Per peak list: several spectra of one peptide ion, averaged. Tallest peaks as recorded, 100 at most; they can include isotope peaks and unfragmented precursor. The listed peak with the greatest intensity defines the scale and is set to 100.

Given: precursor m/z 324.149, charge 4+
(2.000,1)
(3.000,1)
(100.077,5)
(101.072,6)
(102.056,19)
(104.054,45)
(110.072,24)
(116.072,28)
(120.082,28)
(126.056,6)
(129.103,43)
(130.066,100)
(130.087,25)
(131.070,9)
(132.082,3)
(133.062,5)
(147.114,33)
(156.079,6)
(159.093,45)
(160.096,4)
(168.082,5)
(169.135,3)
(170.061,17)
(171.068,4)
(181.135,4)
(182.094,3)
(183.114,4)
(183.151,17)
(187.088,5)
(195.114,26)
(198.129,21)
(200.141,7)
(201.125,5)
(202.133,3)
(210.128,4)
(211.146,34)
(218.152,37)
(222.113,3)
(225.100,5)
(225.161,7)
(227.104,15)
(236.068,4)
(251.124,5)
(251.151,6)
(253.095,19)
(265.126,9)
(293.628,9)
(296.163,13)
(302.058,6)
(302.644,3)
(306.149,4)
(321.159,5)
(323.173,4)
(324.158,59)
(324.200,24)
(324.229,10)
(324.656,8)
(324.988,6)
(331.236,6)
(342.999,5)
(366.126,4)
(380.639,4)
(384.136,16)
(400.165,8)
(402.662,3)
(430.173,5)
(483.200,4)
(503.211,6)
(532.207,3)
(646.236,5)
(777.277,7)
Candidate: MDHFMDWLAK
Probability correct: 0.99
PTMs: none | Molecular formula: C59H84N14O15S2 | Monoisotopic mass: 1292.5682 Da | Bonds covered: 5 of 9 | Protein: Formate acetyltransferase 1 (pflB, P09373) | Position in protein: 480-489 | Protein's organism: Escherichia coli | Order not fixed by the main ion series: M1-H3, F4-D6
Annotation: 147.114 y1 +K; 218.152 y2 +A; 331.236 y3 +L; 384.136 b3 +MDH; 777.277 b6 +FMD; 129.103 y1-H2O; 130.087 y1-NH3; 200.141 y2-H2O; 201.125 y2-NH3; 366.126 b3-H2O; 400.165 internal DHF; 104.054 imm. M; 110.072 imm. H; 120.082 imm. F; 159.093 imm. W; 160.096 imm. W+i

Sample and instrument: Sample organism: Escherichia coli. MS2 fragmentation method: HCD.